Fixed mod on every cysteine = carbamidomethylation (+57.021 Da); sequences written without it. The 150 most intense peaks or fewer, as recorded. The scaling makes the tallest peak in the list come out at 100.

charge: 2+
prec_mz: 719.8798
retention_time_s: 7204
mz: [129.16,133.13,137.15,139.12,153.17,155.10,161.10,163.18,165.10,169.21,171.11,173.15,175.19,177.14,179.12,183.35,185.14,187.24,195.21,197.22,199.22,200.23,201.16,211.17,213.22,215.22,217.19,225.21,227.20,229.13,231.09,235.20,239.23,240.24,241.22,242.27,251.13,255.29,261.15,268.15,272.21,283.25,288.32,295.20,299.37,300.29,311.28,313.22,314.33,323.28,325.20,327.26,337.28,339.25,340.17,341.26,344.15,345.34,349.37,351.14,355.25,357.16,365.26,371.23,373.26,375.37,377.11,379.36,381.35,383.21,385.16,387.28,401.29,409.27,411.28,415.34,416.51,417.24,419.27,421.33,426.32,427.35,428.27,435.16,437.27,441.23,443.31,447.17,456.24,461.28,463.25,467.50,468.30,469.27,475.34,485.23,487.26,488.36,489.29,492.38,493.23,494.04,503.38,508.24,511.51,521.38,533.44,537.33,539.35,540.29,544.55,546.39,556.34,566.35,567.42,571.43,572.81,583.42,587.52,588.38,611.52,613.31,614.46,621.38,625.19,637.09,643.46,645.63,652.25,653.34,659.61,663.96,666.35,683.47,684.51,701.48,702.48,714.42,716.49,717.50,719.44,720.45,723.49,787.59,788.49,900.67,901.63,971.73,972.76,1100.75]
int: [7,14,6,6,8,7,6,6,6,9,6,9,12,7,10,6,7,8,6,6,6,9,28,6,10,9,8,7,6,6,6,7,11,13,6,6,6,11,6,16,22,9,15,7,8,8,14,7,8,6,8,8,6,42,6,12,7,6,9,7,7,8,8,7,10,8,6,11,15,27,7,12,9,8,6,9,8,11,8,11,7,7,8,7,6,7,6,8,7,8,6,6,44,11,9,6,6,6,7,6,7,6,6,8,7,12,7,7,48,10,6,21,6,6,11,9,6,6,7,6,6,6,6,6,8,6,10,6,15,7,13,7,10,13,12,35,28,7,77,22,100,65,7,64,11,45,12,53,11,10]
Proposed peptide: [-17.0265]-QGVAEALAGLEELR
Match confidence: confident
Monoisotopic mass: 1437.7464 Da
Error: -0.9 ppm
Cleavages seen: 12 of 13
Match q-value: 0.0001
Protein: SLH domain-containing protein (DR_0115, Q9RY36)
Location: 148-161
Organism: Deinococcus radiodurans
Observed mass: 1437.745 Da
Stretches of unproven order: Q1-G2
Ions assigned: 169.21 (b2); 175.19 (y1); 240.24 (a3); 251.13 (b3-NH3); 268.15 (b3); 288.32 (y2); 311.28 (a4); 339.25 (b4); 417.24 (y3); 468.30 (b5); 469.27 (b5 M+1); 521.38 (b6-H2O); 539.35 (b6); 540.29 (b6 M+1); 546.39 (y4); 659.61 (y5); 716.49 (y6); 717.50 (y6 M+1); 723.49 (b8); 787.59 (y7); 788.49 (y7 M+1); 900.67 (y8); 901.63 (y8 M+1); 971.73 (y9); 972.76 (y9 M+1); 1100.75 (y10)

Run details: Digestion of the proteins employed trypsin. Frag. method: HCD. Low-resolution MS/MS; allow 0.5 m/z on fragment masses.